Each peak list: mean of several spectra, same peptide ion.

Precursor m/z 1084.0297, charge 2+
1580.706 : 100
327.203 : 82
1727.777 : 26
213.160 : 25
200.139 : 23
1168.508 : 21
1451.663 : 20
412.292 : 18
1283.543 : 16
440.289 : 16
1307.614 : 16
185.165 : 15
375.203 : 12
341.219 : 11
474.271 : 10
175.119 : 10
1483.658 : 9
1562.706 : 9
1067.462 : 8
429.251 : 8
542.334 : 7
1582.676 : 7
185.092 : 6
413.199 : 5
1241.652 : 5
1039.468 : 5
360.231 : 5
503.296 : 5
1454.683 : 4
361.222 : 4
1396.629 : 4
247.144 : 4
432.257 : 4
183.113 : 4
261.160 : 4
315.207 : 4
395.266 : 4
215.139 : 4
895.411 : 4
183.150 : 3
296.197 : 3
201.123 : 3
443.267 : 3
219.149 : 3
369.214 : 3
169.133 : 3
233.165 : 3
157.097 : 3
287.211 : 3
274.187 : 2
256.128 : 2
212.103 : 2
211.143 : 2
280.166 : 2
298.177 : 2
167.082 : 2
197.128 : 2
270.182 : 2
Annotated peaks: GV internal = 157.10, PS-H2O internal = 167.08, y1 = 175.12, SI-H2O internal = 183.11, PS internal = 185.09, a2 = 185.17, SI internal = 201.12, b2 = 213.16, IF-CO internal = 233.17, IF internal = 261.16, y2 = 274.19, PSI-H2O internal = 280.17, PSI internal = 298.18, b3 = 327.20, LNI internal = 341.22, y3 = 361.22, NIF internal = 375.20, a4 = 412.29, PSID internal = 413.20, y4 = 432.26, b4 = 440.29, y5 = 503.30, y8 = 1067.46, y9 = 1168.51, y10 = 1283.54, y11 = 1396.63, y12 = 1483.66, y13-H2O = 1562.71, y13 = 1580.71, y14 = 1727.78
Hits:
  VLNIFPSIDTGVC(gsh)AASVR: very strong, 99%
Modifications: glutathionylation on C13; Source protein: Thiol peroxidase (tpx, P0A862); Residues: 49-66; Taxon: Escherichia coli; Residues the ladder does not order: V1-L2, G11-C13

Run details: The sample derives from Escherichia coli. The fragments were produced by HCD.